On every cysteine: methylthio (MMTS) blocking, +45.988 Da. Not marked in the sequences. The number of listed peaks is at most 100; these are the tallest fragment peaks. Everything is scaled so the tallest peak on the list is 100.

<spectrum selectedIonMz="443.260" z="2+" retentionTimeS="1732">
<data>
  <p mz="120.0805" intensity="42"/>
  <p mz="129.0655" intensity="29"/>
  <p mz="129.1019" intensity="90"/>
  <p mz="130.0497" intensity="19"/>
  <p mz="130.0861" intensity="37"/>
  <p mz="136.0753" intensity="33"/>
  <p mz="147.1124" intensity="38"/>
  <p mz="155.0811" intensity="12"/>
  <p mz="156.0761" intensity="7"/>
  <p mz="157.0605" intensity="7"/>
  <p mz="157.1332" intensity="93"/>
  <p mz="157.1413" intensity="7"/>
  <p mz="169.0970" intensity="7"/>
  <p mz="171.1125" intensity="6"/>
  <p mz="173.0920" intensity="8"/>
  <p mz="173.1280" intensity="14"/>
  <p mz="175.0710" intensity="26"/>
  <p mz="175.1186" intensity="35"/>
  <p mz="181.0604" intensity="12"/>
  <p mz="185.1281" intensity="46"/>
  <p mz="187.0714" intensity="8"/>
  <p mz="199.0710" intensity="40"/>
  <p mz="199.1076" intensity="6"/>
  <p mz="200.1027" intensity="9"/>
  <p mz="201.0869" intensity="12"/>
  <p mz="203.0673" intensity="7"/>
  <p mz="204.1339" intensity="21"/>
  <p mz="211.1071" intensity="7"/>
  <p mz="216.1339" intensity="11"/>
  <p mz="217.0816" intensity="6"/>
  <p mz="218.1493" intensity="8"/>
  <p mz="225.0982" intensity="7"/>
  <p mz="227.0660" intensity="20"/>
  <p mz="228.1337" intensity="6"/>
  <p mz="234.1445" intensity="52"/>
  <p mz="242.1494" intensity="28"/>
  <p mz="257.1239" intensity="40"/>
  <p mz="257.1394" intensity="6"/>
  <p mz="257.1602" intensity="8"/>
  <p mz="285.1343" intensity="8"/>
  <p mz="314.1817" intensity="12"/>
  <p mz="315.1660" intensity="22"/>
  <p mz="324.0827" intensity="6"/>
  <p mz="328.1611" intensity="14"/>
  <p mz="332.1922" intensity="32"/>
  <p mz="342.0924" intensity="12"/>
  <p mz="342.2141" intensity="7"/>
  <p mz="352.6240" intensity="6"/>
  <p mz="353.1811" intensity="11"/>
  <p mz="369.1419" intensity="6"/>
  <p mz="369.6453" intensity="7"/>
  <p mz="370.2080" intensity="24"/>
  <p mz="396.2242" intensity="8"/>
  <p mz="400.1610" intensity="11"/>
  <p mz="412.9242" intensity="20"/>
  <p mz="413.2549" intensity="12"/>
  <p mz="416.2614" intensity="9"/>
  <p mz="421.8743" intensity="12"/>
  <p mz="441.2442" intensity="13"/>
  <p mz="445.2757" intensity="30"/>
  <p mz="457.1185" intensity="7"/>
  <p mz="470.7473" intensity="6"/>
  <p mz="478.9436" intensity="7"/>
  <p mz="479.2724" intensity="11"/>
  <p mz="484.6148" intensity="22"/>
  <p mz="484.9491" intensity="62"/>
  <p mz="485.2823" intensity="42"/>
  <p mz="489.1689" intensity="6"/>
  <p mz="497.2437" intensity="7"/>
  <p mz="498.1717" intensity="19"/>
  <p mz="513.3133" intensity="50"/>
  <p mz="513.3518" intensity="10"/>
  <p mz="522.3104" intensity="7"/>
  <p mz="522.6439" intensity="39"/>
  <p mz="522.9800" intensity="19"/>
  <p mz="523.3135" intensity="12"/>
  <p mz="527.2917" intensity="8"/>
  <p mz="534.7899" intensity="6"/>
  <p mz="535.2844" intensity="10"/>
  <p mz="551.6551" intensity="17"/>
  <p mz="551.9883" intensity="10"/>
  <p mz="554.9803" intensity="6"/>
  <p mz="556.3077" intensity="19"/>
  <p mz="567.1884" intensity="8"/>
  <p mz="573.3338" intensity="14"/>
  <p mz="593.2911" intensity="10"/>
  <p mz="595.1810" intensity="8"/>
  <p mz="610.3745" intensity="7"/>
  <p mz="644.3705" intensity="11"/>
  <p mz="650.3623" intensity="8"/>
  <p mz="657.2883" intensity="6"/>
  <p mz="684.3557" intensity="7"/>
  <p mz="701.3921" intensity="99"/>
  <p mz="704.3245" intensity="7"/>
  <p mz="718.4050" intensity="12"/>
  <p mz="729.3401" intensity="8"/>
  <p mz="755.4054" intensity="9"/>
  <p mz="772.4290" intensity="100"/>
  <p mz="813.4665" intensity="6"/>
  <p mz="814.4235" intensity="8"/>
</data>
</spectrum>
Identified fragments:
y(8): 772.4290
y(7): 701.3921
a(2): 157.1332
y(1)-H2O: 129.1019
b(2): 185.1281
int(GAQ): 257.1239
y(1): 147.1124
y(1)-NH3: 130.0861
y(3): 332.1922
y(4): 445.2757
b(3): 242.1494
int(QLQ): 370.2080
y(3)-NH3: 315.1660
y(2): 204.1339
y(5)-NH3: 556.3077
y(5): 573.3338
int(AGAQ): 328.1611
b(5): 441.2442
y(3)-H2O: 314.1817
y(6): 644.3705
int(AGA): 200.1027
y(8)-NH3: 755.4054
Proposed peptide: IAGAQLQGK, 99%
Mods: none
Chemical formula: C38H68N12O12
Theoretical neutral mass: 884.5080 Da
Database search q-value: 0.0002
Termini: one end was not made by the enzyme

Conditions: This sample is of Marchantia polymorpha origin. enzyme=trypsin. Recorded with HCD fragmentation (instrument: Orbitrap Exploris 480).